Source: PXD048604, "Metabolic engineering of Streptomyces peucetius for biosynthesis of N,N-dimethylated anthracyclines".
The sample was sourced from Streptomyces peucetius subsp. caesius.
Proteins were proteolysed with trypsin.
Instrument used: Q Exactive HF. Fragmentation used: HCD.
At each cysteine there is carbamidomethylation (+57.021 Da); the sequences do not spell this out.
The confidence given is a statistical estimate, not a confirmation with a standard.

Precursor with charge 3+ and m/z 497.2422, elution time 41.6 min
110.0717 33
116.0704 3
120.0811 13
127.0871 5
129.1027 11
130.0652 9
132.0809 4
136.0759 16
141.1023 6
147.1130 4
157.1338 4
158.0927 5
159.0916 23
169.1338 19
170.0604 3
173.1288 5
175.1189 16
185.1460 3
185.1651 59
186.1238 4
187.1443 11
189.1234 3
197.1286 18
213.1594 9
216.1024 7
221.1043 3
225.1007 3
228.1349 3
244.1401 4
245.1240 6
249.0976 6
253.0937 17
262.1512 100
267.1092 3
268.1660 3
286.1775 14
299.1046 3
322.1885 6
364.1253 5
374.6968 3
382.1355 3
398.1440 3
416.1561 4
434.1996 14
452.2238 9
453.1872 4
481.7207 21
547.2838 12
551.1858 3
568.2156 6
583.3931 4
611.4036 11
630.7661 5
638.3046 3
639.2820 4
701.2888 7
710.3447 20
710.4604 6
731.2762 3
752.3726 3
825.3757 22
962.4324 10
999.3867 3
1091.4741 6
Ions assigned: 110.0717 imm. H | 136.0759 imm. Y | 158.0927 y1-NH3 | 159.0916 imm. W | 175.1189 y1 | 185.1651 a2 | 213.1594 b2 | 244.1401 y2-H2O | 245.1240 y2-NH3 | 249.0976 int(EH-H2O) | 253.0937 int(HD) | 262.1512 y2 | 267.1092 int(EH) | 364.1253 int(EHD-H2O) | 382.1355 int(EHD) | 416.1561 int(HDY) | 434.1996 y4 | 453.1872 int(WEH) | 481.7207 y8²⁺ | 547.2838 y5 | 568.2156 int(WEHD) | 630.7661 y10-NH3²⁺ | 639.2820 y10²⁺ | 710.3447 y6 | 825.3757 y7 | 962.4324 y8 | 1091.4741 y9
Best hit: LVWEHDYLGDSR [99%]
Modified residues: none; Chemical formula: C67H96N18O21; Monoisotopic mass: 1488.6997 Da; Intensity explained: 65%; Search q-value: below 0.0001; Observed mass: 1488.705 Da